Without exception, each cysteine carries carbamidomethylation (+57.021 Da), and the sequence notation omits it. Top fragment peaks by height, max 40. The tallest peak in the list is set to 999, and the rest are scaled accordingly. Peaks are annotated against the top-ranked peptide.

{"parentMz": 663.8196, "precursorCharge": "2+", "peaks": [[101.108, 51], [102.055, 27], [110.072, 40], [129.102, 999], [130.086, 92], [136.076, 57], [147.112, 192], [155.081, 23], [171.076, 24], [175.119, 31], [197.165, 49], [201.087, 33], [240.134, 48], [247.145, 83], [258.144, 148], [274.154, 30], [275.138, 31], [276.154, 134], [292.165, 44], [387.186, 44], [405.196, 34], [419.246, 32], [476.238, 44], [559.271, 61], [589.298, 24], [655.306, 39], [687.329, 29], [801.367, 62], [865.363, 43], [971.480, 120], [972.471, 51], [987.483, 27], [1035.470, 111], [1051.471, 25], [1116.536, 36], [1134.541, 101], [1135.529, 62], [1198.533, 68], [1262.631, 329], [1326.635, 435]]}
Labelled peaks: 101.108: a1; 102.055: imm(E); 129.102: y1-H2O; 130.086: y1-NH3; 136.076: imm(Y); 147.112: y1; 258.144: y2-H2O; 274.154: b2-H2O; 275.138: b2-NH3; 276.154: y2; 292.165: b2; 387.186: y3-H2O; 405.196: y3; 476.238: y4; 559.271: y5-CH4SO; 655.306: parent-NH3++; 687.329: y6-CH4SO; 801.367: y7-CH4SO; 865.363: y7; 971.480: y9-CH4SO; 987.483: b9-CH4SO; 1035.470: y9; 1051.471: b9; 1134.541: y10-CH4SO; 1198.533: y10; 1326.635: parent
Shortlist:
1) KYGLNQM[Oxidation]AEEK	99%
Modifications: oxidation on M7
Monoisotopic mass: 1325.6286 Da
Precursor error: -2.9 ppm
Intensity explained: 78%
Bonds covered: 7 of 10
Protein match: Plasma membrane ATPase (DASC09_048750, A0AAV5QTI6)
Neutral mass: 1325.625 Da
Stretches of unproven order: G3-L4, N5-M7

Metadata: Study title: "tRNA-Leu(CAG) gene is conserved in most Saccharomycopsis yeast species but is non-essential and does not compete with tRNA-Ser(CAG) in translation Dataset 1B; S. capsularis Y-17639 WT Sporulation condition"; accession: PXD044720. Sample organism: Saccharomycopsis capsularis. Conditions of this sample: strain: Y-17639; genotype: wild type; material: cells; medium: YM agar; time: 24 days; condition: sporulation. The proteins were cleaved with trypsin. Recorded on Q Exactive. Fragment m/z values are singly charged equivalents where a charge could be assigned, and as recorded otherwise.